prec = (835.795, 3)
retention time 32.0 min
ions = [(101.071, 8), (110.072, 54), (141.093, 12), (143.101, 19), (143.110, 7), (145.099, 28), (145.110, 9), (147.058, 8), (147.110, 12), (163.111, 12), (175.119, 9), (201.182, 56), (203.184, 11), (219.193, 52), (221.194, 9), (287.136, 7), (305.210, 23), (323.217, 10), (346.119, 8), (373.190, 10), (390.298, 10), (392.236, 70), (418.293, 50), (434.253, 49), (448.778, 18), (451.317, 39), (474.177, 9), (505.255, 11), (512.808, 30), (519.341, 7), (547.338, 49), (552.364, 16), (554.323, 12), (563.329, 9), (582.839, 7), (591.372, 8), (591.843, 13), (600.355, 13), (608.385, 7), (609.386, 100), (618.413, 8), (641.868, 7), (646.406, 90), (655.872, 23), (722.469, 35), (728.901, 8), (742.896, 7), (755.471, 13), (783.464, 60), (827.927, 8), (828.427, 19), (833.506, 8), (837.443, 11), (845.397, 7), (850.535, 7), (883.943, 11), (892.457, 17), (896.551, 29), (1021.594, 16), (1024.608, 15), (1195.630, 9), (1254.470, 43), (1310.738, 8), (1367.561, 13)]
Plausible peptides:
* [iTRAQ8plex]-EIVHIQTGQC[Propionamide]GNQIGTK[iTRAQ8plex] [probable, 90%]
Modifications: an iTRAQ 8-plex tag on the N-terminus, propionamide on C10 and an iTRAQ 8-plex tag on K17
Calculated monoisotopic mass: 2504.3631 Da
Explained intensity: 67%
Backbone bonds with an ion: 15 of 16
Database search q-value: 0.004
Precursor neutral mass: 2504.363 Da
Residues whose order the peaks leave open: G11-N12
Matched peaks:
m/z 101.071: imm Q
m/z 110.072: imm H
m/z 287.136: internal QTG
m/z 305.210: tag ion
m/z 346.119: internal C[Propionamide]GN
m/z 392.236: b4(2+)
m/z 434.253: b1
m/z 448.778: b5(2+)
m/z 451.317: y1
m/z 474.177: internal QC[Propionamide]GN
m/z 512.808: b6(2+)
m/z 519.341: a2
m/z 547.338: b2
m/z 552.364: y2
m/z 554.323: b7-H2O(2+)
m/z 563.329: b7(2+)
m/z 582.839: b8-H2O(2+)
m/z 591.372: y3-H2O
m/z 591.843: b8(2+)
m/z 609.386: y3
m/z 618.413: a3
m/z 646.406: b3
m/z 655.872: b9(2+)
m/z 722.469: y4
m/z 742.896: b10(2+)
m/z 755.471: a4
m/z 783.464: b4
m/z 828.427: b12(2+)
m/z 833.506: y5-NH3
m/z 850.535: y5
m/z 883.943: b13-NH3(2+)
m/z 892.457: b13(2+)
m/z 896.551: b5
m/z 1021.594: y7
m/z 1024.608: b6
m/z 1195.630: y8
m/z 1310.738: b9

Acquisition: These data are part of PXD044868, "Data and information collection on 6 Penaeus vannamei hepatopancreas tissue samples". The sample was sourced from Penaeus vannamei. Sample details: material: hepatopancreas; treatment: white spot syndrome virus infection; time: 12 h post infection. Protease: trypsin. MS instrument: Q Exactive HF.